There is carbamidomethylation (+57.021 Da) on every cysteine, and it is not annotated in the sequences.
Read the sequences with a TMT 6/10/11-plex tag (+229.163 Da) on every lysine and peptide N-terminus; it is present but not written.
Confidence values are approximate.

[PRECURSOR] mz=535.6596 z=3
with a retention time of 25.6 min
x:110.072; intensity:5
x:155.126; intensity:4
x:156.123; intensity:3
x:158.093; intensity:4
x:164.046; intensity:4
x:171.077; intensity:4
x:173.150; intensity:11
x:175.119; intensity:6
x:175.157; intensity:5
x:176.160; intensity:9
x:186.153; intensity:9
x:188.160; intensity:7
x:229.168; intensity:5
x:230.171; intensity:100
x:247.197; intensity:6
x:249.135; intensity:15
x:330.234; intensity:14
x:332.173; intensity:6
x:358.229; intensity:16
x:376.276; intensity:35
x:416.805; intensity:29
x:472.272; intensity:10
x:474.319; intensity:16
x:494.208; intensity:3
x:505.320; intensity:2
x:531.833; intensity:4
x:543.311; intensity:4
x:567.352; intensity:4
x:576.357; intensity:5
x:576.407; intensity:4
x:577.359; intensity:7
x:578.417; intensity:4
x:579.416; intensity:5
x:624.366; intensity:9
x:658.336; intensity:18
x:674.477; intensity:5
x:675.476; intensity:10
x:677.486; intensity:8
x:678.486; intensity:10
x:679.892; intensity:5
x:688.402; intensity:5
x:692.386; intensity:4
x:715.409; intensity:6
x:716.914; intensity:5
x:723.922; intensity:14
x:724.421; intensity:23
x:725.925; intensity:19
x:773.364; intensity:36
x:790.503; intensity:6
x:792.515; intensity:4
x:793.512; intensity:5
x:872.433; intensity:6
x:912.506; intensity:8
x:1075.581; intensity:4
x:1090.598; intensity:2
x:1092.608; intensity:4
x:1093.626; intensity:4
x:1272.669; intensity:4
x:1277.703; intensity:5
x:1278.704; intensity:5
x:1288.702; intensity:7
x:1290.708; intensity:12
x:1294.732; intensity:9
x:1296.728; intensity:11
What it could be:
1. QNADDVKK, 0.99
Modifications: only the fixed ones | Elemental formula: C61[13C]12H124N15[15N]3O21 | Mass error: +4.2 ppm | Matched intensity: 47% | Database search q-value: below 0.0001 | Protein match: Laminin subunit beta-1 (Lamb1, P02469) | Position in protein: 1681-1688 | Species: Mus musculus | Precursor neutral mass: 1603.957 Da
Ion assignments: 230.17 whole tag, 330.23 a1, 358.23 b1, 376.28 y1, 416.81 y3++, 472.27 b2, 474.32 y4++, 531.83 y5++, 543.31 b3, 567.35 y6++, 624.37 y7++, 658.34 b4, 773.36 b5, 872.43 b6

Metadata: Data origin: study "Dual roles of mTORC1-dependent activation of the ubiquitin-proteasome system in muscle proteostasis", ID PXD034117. In terms of species, the sample is from Mus musculus. Conditions of this sample: material: skeletal muscle. Protease for the digest: trypsin. Which instrument? Q Exactive HF.